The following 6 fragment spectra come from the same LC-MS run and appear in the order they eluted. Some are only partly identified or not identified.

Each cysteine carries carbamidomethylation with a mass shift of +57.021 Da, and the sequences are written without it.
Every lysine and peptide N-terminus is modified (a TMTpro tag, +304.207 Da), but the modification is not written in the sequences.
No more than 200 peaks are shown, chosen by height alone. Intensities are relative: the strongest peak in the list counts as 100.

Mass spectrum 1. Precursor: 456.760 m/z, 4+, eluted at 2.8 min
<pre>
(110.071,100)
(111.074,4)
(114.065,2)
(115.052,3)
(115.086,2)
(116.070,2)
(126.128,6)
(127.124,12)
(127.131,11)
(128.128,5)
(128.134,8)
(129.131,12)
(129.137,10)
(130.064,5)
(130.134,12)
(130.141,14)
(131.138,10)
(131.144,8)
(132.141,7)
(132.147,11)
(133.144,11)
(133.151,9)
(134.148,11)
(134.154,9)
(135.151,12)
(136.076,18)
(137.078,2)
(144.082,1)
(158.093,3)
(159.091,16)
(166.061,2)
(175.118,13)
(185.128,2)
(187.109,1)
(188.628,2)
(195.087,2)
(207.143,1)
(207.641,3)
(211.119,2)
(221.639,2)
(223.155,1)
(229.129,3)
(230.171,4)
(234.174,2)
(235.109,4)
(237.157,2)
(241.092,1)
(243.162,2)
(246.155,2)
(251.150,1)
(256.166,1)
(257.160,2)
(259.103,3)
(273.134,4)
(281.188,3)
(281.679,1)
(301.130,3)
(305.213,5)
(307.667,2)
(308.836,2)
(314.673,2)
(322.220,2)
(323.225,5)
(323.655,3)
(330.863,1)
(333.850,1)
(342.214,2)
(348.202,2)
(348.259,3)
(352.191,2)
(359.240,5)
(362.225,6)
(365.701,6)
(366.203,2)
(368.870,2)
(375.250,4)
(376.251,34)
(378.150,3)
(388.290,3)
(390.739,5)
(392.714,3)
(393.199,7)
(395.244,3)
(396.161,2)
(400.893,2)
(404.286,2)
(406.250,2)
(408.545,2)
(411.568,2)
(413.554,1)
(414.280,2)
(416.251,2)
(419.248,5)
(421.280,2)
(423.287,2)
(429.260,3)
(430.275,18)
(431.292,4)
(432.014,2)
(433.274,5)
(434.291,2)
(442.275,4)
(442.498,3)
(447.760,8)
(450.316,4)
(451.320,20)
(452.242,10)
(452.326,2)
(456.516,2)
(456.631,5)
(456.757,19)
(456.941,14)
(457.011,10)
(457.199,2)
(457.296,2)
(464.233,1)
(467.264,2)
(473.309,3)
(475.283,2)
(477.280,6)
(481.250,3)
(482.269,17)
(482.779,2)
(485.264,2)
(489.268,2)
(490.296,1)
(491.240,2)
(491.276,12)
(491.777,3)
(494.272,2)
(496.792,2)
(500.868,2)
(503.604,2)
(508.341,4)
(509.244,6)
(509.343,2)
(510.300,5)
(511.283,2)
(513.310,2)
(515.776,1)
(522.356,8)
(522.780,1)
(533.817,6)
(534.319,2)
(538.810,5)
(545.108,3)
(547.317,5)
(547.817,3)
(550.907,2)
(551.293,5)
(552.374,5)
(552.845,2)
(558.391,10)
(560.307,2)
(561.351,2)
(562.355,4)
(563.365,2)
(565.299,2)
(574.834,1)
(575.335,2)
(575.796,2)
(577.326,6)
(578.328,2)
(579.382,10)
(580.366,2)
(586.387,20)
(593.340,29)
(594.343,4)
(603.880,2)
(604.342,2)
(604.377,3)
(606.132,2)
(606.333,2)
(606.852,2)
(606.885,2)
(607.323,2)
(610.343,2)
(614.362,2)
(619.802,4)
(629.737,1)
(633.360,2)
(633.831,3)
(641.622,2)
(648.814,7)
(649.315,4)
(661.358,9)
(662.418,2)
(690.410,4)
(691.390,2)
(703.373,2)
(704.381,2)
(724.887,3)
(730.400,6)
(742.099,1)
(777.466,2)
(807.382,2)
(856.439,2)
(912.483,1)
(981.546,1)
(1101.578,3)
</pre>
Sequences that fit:
* APLHGGGSLHYALAR	almost certain
Bond coverage: 14 of 14
Matched peaks:
imm(H): 110.071
imm(H) M+1: 111.074
reporter: 126.128
reporter: 127.124
reporter: 127.131
reporter: 128.128
reporter: 128.134
reporter: 129.131
reporter: 129.137
reporter: 130.134
reporter: 130.141
reporter: 131.138
reporter: 131.144
reporter: 132.141
reporter: 132.147
reporter: 133.144
reporter: 133.151
reporter: 134.148
reporter: 134.154
reporter: 135.151
imm(Y): 136.076
imm(Y) M+1: 137.078
y1-NH3: 158.093
y1: 175.118
int(AL): 185.128
int(HG): 195.087
int(LH-CO): 223.155
y2-NH3: 229.129
int(YA): 235.109
y2: 246.155
int(LH): 251.150
int(ALA): 256.166
int(GGGS): 259.103
int(HY-CO): 273.134
int(HY): 301.130
tag ion: 305.213
y3-NH3: 342.214
int(PLH): 348.202
a1: 348.259
y3: 359.240
b4++: 362.225
y6++: 365.701
y6++ M+1: 366.203
b1: 376.251
b5++: 390.739
y12+++: 413.554
b6++: 419.248
y4: 430.275
b7++: 447.760
parent++++: 456.757
parent++++ M+1: 457.011
b2: 473.309
b8-H2O++: 482.269
y9-H2O++: 485.264
b12+++: 489.268
b8++: 491.276
b8++ M+1: 491.777
y9++: 494.272
y10++: 522.780
b9-H2O++: 538.810
y11++: 551.293
a3: 558.391
b3: 586.387
y5: 593.340
y5 M+1: 594.343
y14++: 724.887
y6: 730.400
b8: 981.546
y11: 1101.578

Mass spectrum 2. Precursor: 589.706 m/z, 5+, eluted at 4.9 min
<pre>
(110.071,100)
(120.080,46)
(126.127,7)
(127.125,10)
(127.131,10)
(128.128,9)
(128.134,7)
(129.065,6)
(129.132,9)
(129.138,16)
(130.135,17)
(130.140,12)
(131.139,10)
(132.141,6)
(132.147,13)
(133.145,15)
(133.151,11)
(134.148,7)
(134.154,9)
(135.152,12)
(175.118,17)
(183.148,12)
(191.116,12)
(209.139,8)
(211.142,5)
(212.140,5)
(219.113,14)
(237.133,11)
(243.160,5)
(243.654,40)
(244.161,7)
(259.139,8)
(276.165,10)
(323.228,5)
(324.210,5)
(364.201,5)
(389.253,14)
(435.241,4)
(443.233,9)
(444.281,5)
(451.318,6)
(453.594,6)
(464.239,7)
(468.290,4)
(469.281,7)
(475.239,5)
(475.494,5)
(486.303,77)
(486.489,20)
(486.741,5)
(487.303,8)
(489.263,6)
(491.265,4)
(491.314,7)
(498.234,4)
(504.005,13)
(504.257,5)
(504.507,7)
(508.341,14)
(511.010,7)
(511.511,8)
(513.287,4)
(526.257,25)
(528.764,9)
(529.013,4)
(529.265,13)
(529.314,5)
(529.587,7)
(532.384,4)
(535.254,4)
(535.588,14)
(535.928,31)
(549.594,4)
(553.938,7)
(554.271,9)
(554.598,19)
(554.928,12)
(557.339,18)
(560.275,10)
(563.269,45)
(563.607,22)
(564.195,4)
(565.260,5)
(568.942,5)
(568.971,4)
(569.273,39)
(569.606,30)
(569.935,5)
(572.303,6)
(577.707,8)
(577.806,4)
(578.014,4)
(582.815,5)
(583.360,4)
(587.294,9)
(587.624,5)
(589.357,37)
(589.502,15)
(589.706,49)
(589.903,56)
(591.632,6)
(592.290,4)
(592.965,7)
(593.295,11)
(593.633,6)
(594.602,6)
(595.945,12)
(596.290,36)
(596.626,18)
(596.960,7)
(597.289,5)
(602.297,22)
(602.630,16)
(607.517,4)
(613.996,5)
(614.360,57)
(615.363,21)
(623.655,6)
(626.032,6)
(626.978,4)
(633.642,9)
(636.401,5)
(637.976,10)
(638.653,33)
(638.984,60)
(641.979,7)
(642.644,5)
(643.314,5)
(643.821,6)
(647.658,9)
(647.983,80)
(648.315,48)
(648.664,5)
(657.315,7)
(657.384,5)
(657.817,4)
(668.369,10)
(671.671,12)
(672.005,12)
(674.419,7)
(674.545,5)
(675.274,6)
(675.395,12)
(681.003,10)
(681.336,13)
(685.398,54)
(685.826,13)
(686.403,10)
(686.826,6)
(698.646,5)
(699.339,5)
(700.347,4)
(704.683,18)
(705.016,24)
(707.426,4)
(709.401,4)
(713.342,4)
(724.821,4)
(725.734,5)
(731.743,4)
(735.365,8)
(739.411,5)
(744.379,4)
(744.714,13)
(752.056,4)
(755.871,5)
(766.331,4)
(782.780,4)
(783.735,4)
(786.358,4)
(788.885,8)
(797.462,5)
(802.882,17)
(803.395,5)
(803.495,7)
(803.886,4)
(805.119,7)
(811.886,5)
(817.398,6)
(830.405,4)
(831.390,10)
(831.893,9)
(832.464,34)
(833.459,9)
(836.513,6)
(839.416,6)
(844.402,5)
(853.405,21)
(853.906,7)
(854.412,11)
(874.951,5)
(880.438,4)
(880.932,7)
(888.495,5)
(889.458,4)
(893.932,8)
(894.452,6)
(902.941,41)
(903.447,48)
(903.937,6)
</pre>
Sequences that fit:
* CTYRPAMEGPHTVHVAFAGAPITR with an M+1 precursor	almost certain
Bond coverage: 16 of 23
Matched peaks:
imm(H): 110.071
imm(F): 120.080
reporter: 126.127
reporter: 127.125
reporter: 127.131
reporter: 128.128
reporter: 128.134
int(AG): 129.065
reporter: 129.132
reporter: 129.138
reporter: 130.135
reporter: 130.140
reporter: 131.139
reporter: 132.141
reporter: 132.147
reporter: 133.145
reporter: 133.151
reporter: 134.148
reporter: 134.154
reporter: 135.152
y1: 175.118
int(PI-CO): 183.148
int(AF-CO): 191.116
int(VH-CO): 209.139
int(PI): 211.142
int(AF): 219.113
int(VH): 237.133
y4++: 243.654
y2-NH3: 259.139
y2: 276.165
y3: 389.253
b4++: 443.233
y4-H2O: 468.290
y4-NH3: 469.281
int(HTVH): 475.239
y4: 486.303
y4 M+1: 487.303
b11+++: 535.588
y5: 557.339
b12+++: 569.273
b12+++ M+1: 569.606
b12+++ M+2: 569.935
parent^5: 589.502
parent^5 M+1: 589.706
parent^5 M+2: 589.903
b13+++: 602.297
b13+++ M+1: 602.630
y6: 614.360
y6 M+1: 615.363
b14+++: 647.983
b14+++ M+1: 648.315
b8++: 657.315
b8++ M+1: 657.817
y7-NH3: 668.369
b15+++: 681.003
b15+++ M+1: 681.336
y7: 685.398
b9++: 685.826
y7 M+1: 686.403
b16+++: 704.683
b16+++ M+1: 705.016
b11++: 802.882
y8: 832.464
b12-H2O++: 844.402
b12++: 853.405
b12++ M+1: 853.906
b12++ M+2: 854.412
b13-H2O++: 893.932
b13++: 902.941
b13++ M+1: 903.447

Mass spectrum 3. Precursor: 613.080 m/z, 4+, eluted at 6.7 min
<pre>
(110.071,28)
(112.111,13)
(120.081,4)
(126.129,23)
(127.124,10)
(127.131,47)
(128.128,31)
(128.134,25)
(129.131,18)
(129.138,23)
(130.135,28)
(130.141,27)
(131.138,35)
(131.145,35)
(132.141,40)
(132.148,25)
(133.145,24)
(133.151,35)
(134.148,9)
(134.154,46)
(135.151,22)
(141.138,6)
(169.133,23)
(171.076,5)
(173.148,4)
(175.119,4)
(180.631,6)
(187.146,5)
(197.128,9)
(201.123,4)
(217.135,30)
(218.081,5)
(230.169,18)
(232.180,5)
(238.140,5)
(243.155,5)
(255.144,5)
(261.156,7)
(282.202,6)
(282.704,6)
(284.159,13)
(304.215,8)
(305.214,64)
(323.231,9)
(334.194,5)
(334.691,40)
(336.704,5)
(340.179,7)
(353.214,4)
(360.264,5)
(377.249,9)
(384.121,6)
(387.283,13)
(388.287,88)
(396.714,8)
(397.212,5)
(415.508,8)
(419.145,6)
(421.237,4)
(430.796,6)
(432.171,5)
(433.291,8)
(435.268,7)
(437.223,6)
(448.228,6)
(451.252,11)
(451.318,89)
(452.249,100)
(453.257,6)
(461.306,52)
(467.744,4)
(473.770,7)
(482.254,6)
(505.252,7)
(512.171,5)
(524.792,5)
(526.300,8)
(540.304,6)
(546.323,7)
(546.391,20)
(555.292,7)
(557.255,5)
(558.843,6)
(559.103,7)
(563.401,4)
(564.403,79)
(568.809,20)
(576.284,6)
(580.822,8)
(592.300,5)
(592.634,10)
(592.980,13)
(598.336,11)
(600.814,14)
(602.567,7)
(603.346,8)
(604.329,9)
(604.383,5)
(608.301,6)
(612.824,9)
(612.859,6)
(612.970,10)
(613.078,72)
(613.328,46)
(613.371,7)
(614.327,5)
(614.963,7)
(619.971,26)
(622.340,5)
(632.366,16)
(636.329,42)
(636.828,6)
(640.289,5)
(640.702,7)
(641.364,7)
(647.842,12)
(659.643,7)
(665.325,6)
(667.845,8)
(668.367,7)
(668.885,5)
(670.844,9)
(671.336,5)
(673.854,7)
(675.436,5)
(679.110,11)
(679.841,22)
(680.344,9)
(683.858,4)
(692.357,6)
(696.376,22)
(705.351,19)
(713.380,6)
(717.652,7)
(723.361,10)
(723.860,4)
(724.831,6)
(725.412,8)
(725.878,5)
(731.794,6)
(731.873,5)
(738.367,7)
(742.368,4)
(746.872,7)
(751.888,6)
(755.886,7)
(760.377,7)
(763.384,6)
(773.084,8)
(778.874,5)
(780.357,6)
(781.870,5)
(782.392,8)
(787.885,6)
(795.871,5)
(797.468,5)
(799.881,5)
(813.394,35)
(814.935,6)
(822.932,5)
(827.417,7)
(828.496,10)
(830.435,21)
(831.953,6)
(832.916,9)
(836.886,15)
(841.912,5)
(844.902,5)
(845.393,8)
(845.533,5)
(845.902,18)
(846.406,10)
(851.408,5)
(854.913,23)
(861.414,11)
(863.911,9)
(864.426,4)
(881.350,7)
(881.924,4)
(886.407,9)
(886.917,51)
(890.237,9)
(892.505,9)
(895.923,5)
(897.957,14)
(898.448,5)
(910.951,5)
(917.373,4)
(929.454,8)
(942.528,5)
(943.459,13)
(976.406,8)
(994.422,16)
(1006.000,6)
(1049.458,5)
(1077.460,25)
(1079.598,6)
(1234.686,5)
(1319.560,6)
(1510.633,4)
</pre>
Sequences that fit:
* M(ox)PFPVNHGASSEDT(-h2o)LLK	more likely than not
* M(ox)PFPVNHGASSED(-h2o)TLLK	less likely
The doubt is over which residue is modified.
Matched peaks (best match):
imm(H): 110.071
imm(F): 120.081
reporter: 126.129
reporter: 127.124
reporter: 127.131
reporter: 128.128
reporter: 128.134
reporter: 129.131
reporter: 129.138
reporter: 130.135
reporter: 130.141
reporter: 131.138
reporter: 131.145
reporter: 132.141
reporter: 132.148
reporter: 133.145
reporter: 133.151
reporter: 134.148
reporter: 134.154
reporter: 135.151
y2++: 282.704
tag ion: 305.214
int(PVNH): 448.228
y1: 451.318
b1: 452.249
b1 M+1: 453.257
int(PVNHG): 505.252
y7++: 546.323
y2-H2O: 546.391
int(PFPVN): 555.292
y2: 564.403
int(PVNHGA): 576.284
y8-H2O++: 580.822
b8-NH3++: 592.300
b8++: 600.814
parent++++: 613.078
parent++++ M+1: 613.328
b9++: 636.329
b9++ M+1: 636.828
a3: 668.367
b10-H2O++: 670.844
b10-NH3++: 671.336
b10++: 679.841
b10++ M+1: 680.344
b3: 696.376
y11-H2O++: 713.380
b11++: 723.361
b11++ M+1: 723.860
b12-H2O++: 778.874
b12++: 787.885
b5-CH4SO: 828.496
b13-NH3++: 836.886
b13++: 845.393
b14++: 886.917
b5: 892.505
b15++: 943.459
b7-CH4SO: 1079.598

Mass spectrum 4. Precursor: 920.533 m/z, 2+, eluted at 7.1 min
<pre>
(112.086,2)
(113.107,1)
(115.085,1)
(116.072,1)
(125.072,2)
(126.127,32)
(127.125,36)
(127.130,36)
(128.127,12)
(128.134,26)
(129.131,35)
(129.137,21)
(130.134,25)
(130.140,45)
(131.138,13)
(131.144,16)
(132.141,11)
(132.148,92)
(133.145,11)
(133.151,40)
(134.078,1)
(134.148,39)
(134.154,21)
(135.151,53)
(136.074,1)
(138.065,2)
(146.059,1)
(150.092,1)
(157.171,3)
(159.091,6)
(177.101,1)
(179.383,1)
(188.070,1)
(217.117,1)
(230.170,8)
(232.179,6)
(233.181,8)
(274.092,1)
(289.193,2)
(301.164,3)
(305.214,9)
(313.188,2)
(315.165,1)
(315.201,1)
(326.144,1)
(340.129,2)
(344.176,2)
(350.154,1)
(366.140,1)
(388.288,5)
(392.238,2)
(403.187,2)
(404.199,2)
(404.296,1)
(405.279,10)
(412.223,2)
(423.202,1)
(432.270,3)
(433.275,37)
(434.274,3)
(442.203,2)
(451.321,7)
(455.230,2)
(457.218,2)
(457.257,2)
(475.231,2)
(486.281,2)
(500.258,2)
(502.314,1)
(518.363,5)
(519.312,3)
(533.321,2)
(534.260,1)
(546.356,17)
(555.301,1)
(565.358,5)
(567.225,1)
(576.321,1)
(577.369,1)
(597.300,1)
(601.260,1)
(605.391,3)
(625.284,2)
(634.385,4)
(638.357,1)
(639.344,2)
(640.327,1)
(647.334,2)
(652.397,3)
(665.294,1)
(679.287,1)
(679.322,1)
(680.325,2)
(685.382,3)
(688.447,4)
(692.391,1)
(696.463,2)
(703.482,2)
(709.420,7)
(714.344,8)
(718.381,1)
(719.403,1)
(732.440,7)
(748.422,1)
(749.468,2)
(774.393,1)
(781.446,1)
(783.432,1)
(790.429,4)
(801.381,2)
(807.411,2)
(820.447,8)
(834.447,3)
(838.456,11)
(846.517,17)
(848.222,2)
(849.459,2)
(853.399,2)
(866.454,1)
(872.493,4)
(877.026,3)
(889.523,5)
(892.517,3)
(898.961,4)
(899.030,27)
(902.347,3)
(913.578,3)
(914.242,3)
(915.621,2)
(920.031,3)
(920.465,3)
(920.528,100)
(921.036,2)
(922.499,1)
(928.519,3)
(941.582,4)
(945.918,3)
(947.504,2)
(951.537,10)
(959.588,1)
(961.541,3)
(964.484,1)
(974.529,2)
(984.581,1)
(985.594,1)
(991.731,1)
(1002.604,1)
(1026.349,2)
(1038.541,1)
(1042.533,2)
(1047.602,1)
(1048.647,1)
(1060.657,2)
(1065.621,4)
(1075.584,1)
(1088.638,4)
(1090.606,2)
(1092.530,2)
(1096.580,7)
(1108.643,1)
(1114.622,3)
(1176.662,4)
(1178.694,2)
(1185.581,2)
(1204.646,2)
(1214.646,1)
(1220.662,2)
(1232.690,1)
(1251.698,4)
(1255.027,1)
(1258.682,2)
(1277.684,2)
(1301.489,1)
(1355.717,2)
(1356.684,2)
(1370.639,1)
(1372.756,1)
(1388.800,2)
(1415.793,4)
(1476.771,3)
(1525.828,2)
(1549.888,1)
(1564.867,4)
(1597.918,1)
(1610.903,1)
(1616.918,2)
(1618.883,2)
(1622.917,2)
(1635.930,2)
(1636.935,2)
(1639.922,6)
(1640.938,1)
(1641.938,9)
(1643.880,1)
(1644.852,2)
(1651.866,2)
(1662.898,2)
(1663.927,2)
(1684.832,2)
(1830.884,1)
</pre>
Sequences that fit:
* QIWRIEGSNK with an M+1 precursor	about even
* Q(deam)IWRIEGSNK	less likely
The extra dalton could be deamidation or an isotope peak.
Matched peaks (best match):
imm(R-NH3): 112.086
reporter: 126.127
reporter: 127.125
reporter: 127.130
reporter: 128.127
reporter: 128.134
reporter: 129.131
reporter: 129.137
reporter: 130.134
reporter: 130.140
reporter: 131.138
reporter: 131.144
reporter: 132.141
reporter: 132.148
reporter: 133.145
reporter: 133.151
reporter: 134.148
reporter: 134.154
reporter: 135.151
imm(W): 159.091
tag ion: 305.214
a1: 405.279
b1: 433.275
b1 M+1: 434.274
y1: 451.321
a2: 518.363
b2: 546.356
y2: 565.358
y3-H2O: 634.385
y8-H2O++: 638.357
y3: 652.397
y4-NH3: 692.391
y4: 709.420
b3: 732.440
y5-H2O: 820.447
y5: 838.456
y6: 951.537
b5-NH3: 984.581
y7-NH3: 1090.606
y9-H2O: 1388.800

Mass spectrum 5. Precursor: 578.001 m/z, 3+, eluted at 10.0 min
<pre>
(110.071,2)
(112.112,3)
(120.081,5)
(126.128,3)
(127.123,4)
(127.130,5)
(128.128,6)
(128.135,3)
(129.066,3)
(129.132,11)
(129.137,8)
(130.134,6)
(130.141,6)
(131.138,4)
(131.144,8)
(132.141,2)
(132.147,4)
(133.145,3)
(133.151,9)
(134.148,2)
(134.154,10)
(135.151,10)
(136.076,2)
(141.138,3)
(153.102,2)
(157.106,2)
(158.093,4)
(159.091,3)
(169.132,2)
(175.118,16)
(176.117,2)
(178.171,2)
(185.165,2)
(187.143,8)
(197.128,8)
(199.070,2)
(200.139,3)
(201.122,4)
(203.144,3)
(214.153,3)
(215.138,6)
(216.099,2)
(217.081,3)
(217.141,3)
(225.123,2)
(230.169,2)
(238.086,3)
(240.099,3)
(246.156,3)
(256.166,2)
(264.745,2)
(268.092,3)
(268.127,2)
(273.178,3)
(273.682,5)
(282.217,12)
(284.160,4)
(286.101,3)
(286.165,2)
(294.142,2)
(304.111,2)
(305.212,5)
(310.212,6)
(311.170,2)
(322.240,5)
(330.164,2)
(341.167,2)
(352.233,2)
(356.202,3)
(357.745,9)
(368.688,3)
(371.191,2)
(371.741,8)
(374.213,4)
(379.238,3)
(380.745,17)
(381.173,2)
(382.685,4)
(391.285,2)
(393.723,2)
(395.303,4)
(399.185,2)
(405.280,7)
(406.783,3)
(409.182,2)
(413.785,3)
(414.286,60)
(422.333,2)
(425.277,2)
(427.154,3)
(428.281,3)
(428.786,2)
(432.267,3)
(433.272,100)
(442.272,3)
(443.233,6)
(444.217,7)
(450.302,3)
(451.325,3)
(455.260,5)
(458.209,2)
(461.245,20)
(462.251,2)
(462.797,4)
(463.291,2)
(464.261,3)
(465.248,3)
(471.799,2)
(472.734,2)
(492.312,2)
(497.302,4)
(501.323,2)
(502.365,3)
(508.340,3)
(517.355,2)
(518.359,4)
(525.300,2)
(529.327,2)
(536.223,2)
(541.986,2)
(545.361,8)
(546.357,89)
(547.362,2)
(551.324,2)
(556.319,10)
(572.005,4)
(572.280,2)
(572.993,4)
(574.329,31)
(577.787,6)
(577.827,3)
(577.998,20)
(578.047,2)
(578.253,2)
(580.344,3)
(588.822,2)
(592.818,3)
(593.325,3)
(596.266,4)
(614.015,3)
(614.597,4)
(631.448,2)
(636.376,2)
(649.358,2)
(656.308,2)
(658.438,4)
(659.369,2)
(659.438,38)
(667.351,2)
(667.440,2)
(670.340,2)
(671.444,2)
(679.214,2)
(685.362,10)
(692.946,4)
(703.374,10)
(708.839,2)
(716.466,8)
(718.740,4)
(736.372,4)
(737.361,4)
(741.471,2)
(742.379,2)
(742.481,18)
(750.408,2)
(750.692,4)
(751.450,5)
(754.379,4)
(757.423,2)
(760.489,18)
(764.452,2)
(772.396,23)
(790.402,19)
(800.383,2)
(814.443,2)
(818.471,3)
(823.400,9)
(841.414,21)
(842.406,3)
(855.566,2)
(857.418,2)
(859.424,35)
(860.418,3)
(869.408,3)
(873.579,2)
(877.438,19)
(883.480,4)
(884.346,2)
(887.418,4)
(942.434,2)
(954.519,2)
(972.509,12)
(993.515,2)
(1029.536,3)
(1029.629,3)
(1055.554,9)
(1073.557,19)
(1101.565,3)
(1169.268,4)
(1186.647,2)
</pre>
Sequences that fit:
* QLLTLSS(-h2o)ELSQAR	about even
* QLLTLS(-h2o)SELSQAR	less likely
The doubt is over which residue is modified.
Matched peaks (best match):
reporter: 126.128
reporter: 127.123
reporter: 127.130
reporter: 128.128
reporter: 128.135
reporter: 129.132
reporter: 129.137
reporter: 130.134
reporter: 130.141
reporter: 131.138
reporter: 131.144
reporter: 132.141
reporter: 132.147
reporter: 133.145
reporter: 133.151
reporter: 134.148
reporter: 134.154
reporter: 135.151
y1-NH3: 158.093
y1: 175.118
int(LT-CO): 187.143
int(LT-H2O): 197.128
int(S(-h2o)E): 199.070
int(LS): 201.122
int(LT): 215.138
int(SQ): 216.099
y2: 246.156
int(SS(-h2o)E-H2O): 268.092
int(SS(-h2o)E): 286.101
tag ion: 305.212
int(ELS): 330.164
y3-H2O: 356.202
int(TLSS(-h2o)): 371.191
y3: 374.213
int(LSS(-h2o)E): 399.185
a1: 405.280
b1: 433.272
y4-H2O: 443.233
y4-NH3: 444.217
y4: 461.245
y4 M+1: 462.251
a2: 518.359
b2-NH3: 529.327
b2: 546.357
b2 M+1: 547.362
y5-H2O: 556.319
parent-H2O+++: 572.005
y5: 574.329
parent+++: 577.998
a3: 631.448
b3: 659.438
y6-H2O: 685.362
y6: 703.374
b4-H2O: 742.481
y7-H2O: 754.379
b4: 760.489
y7: 772.396
y8-H2O: 841.414
y8-NH3: 842.406
b5-H2O: 855.566
y8: 859.424
b5: 873.579
y9: 972.509
b7: 1029.629
y10-H2O: 1055.554
y10: 1073.557
y11: 1186.647

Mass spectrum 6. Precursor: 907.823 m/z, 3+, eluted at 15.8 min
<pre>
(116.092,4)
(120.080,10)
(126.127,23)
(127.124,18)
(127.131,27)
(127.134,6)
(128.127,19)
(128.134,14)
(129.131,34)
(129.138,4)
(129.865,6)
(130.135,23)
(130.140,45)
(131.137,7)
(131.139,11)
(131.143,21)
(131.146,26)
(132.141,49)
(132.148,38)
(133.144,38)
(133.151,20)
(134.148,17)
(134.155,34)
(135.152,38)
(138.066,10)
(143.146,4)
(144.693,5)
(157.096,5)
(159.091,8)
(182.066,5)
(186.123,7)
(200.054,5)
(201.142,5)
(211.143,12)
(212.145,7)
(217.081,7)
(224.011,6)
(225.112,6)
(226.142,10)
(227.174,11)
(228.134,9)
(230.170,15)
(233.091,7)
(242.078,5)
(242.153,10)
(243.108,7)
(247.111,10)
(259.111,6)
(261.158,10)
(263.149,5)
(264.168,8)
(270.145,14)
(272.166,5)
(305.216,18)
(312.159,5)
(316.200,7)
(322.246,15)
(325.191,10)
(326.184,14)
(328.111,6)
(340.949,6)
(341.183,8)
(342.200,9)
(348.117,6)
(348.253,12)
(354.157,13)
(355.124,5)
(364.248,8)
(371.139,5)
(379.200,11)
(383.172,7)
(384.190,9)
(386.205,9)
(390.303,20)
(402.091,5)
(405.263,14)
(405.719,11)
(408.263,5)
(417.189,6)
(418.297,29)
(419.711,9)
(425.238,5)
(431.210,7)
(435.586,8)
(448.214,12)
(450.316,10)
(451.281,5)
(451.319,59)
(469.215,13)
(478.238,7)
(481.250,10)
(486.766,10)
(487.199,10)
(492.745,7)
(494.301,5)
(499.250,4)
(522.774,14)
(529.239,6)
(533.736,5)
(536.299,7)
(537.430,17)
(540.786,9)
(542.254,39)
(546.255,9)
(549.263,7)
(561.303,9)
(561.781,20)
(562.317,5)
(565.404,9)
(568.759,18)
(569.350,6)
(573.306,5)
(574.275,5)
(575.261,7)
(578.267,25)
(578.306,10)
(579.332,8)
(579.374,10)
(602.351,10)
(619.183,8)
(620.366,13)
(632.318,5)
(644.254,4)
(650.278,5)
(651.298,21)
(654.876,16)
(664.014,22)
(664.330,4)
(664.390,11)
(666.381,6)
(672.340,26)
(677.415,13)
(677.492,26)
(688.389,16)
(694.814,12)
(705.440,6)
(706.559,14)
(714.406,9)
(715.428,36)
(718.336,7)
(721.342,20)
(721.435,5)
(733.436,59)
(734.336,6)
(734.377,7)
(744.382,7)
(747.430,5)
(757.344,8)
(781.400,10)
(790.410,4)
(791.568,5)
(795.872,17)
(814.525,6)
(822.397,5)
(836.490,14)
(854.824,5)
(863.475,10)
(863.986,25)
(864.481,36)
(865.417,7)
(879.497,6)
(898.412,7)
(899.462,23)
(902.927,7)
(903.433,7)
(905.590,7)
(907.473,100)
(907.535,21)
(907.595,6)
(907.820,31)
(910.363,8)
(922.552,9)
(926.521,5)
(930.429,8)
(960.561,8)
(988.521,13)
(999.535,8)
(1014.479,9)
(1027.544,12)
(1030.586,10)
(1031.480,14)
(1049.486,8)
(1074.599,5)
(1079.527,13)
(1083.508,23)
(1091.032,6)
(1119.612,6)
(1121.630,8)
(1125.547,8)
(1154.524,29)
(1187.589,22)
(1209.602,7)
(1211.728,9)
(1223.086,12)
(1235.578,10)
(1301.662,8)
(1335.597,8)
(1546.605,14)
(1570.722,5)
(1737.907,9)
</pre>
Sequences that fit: none found

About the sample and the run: In terms of species, the sample is from Homo sapiens. Recorded for this sample: run type: fraction series; material: spinal cord tissue; extract: high-pH reversed-phase peptide fraction; fraction: 05. The digesting enzyme was trypsin. Spectra were acquired by HCD fragmentation; the instrument was Orbitrap Astral.